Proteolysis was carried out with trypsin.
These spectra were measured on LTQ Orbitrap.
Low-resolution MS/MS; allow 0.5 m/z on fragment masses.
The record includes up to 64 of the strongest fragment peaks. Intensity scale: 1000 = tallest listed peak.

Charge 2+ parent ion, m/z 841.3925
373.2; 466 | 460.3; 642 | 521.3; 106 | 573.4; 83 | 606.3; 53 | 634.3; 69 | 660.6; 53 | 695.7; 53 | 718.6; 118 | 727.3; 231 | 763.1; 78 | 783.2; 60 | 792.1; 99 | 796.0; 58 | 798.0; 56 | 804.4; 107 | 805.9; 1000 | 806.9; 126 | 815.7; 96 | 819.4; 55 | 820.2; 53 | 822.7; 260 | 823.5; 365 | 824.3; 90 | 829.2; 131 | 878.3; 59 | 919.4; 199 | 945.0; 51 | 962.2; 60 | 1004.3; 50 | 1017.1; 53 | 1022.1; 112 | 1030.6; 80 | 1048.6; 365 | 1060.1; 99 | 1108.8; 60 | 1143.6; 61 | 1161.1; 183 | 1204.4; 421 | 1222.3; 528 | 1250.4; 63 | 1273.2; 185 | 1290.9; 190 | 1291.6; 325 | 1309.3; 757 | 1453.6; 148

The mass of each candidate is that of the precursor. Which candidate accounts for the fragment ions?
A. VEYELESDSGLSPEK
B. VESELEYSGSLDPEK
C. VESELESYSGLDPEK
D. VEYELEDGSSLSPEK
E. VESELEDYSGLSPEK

VEYELEDGSSLSPEK, option D. Totals of matched b and y ions: 15 for A, 5 for B, 5 for C, 19 for D and 8 for E.

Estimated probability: 0.99
Labelled peaks: b12 1309.3 | y4 460.3 | b11 1222.3 | y3 373.2 | y10 1048.6 | b12-H2O 1291.6 | y13++ 727.3 | y9 919.4 | y12 1290.9 | y13 1453.6 | y13-H2O++ 718.6 | y8 804.4 | b4 521.3 | y14++ 792.1 | y5 573.4 | b6 763.1 | b5 634.3 | y11-H2O 1143.6 | b7 878.3 | a5 606.3 | b9-H2O 1004.3